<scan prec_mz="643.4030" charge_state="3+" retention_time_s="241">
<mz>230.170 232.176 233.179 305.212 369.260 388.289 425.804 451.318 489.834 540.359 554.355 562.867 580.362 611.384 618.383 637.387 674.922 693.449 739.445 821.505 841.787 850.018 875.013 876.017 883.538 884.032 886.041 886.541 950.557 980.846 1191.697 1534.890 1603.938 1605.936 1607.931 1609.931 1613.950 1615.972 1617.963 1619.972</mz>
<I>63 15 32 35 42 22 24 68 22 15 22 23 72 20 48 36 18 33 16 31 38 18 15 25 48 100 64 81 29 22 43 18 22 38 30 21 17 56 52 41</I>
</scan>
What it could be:
- (tmtpro)-K(tmtpro)LQEQLEK(tmtpro)	near certain, 99%
Precursor mass error: -2.7 ppm; Matched intensity: 35%; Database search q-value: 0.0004; Order not fixed by the main ion series: none
Ion assignments:
305.212,intact tag
369.260,b1^2
425.804,b2^2
451.318,y1
489.834,b3^2
554.355,b4^2
580.362,y2
618.383,b5^2
674.922,b6^2
693.449,y3
739.445,b7^2
821.505,y4
950.557,y5
1191.697,y7

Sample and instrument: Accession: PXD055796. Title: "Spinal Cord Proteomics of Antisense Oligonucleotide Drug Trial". Source species: Homo sapiens. Experimental condition: run type: fraction series; material: spinal cord tissue; extract: high-pH reversed-phase peptide fraction; fraction: 05. The digest was prepared with trypsin. Acquisition: HCD on Orbitrap Astral.